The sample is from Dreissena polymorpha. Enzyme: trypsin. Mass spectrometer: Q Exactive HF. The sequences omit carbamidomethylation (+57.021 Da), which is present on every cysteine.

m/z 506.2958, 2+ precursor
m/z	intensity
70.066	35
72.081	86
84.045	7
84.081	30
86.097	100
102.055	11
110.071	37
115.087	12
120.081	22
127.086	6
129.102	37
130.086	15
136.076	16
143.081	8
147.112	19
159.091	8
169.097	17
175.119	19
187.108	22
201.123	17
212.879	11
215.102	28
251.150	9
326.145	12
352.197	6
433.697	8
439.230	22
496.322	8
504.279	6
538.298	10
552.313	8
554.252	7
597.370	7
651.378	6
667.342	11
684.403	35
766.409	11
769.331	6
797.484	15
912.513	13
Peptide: VDISTHLVK, probability 0.99
Calculated monoisotopic mass: 1010.5760 Da
Matched intensity: 69%
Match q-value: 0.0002
Source protein: Dolichyl-diphosphooligosaccharide--protein glycosyltransferase subunit 1 (DPMN_005286, A0A9D4MRV9)
Residues: 40-48
Organism: Dreissena polymorpha
Measured neutral mass: 1010.577 Da
Peak assignments:
70.066	35	none
72.081	86	imm V
84.045	7	none
84.081	30	imm K-NH3
86.097	100	imm L/I
102.055	11	none
110.071	37	imm H
115.087	12	none
120.081	22	none
127.086	6	none
129.102	37	y1-H2O+
130.086	15	y1-NH3+
136.076	16	none
143.081	8	none
147.112	19	y1+
159.091	8	none
169.097	17	none
175.119	19	none
187.108	22	a2+
201.123	17	int. IS
212.879	11	none
215.102	28	b2+
251.150	9	int. HL
326.145	12	int. STH
352.197	6	int. THL
433.697	8	none
439.230	22	int. ISTH
496.322	8	y4+
504.279	6	none
538.298	10	none
552.313	8	none
554.252	7	none
597.370	7	y5+
651.378	6	none
667.342	11	none
684.403	35	y6+
766.409	11	b7+
769.331	6	none
797.484	15	y7+
912.513	13	y8+